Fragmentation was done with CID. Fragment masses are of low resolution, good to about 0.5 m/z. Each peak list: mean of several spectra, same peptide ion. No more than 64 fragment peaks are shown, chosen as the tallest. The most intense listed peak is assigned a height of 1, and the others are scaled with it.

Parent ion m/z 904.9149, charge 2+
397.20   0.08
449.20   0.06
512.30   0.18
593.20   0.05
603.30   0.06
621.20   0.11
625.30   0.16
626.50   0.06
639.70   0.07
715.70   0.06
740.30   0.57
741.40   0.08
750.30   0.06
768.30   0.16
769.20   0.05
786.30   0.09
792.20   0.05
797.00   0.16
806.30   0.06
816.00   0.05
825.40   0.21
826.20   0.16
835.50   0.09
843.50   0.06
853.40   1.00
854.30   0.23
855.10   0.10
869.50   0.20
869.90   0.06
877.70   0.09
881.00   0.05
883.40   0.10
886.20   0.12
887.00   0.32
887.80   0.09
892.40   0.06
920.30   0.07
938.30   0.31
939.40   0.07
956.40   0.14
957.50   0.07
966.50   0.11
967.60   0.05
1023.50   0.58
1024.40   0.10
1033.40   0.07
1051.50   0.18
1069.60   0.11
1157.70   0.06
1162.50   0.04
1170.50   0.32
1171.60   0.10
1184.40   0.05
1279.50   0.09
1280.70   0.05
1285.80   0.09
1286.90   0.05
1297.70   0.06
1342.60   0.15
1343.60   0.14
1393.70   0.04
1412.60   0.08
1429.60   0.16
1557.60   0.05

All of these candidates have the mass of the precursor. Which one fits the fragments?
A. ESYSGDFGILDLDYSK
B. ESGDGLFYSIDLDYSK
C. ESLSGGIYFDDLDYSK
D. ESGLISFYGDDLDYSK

Option A.

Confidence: confident
Fragment assignments:
mz,ion
397.20,y3
512.30,y4
625.30,y5
740.30,y6
853.40,y7
966.50,y8
1023.50,y9
1170.50,y10
1285.80,y11
1342.60,y12
1429.60,y13
797.00,y14^2
786.30,b7
956.40,b9
1069.60,b10
1184.40,b11
1297.70,b12
1412.60,b13
449.20,b4-H2O
621.20,b6-H2O
768.30,b7-H2O
938.30,b9-H2O
1051.50,b10-H2O
1279.50,b12-H2O
1557.60,b14-H2O
741.40,y6 13C
854.30,y7 13C
939.40,b9-H2O 13C
957.50,b9 13C
967.60,y8 13C
1024.40,y9 13C
1171.60,y10 13C
1280.70,b12-H2O 13C
1286.90,y11 13C
1343.60,y12 13C